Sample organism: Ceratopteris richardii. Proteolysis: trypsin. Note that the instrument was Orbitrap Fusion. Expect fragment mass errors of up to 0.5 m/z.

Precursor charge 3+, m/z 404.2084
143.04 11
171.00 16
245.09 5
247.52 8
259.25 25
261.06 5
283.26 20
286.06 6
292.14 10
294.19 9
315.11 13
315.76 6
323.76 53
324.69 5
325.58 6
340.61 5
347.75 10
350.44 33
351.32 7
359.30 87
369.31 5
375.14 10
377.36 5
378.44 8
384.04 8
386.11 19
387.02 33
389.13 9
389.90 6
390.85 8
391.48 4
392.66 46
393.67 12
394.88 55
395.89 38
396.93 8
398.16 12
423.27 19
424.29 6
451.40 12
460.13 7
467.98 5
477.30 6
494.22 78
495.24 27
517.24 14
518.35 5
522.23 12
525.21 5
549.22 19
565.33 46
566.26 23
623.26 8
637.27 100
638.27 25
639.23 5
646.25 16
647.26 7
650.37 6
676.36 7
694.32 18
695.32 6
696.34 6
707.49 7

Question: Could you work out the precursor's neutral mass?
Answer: Result 1209.603 Da; calc: (m/z − 1.00728) × 3.

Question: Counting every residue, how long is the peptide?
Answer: The peptide is 10 residues long.

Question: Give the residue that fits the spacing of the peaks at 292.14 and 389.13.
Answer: Peak-to-peak difference 96.99; matches proline (P), residue mass 97.05.

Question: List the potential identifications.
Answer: KYPQEAAEFK 99%

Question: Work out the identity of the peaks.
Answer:
b4^2+	259.25
y5^2+	283.26
b2	292.14
y2	294.19
b5^2+	323.76
y6^2+	347.75
b6^2+	359.30
b3	389.13
b7^2+	394.88
precursor-H2O^3+	398.16
y3	423.27
y3 isotope	424.29
y8-H2O^2+	451.40
y4	494.22
y4 isotope	495.24
b4	517.24
b4 isotope	518.35
y5	565.33
y5 isotope	566.26
b5	646.25
b5 isotope	647.26
y6	694.32
y6 isotope	695.32

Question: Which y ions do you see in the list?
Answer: y2, y3, y4, y5 and y6.

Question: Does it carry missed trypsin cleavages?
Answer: 1 missed: after K1.

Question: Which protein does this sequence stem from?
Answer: transketolase (KP509_07G039000, A0A8T2UDM8), residues 401 to 410.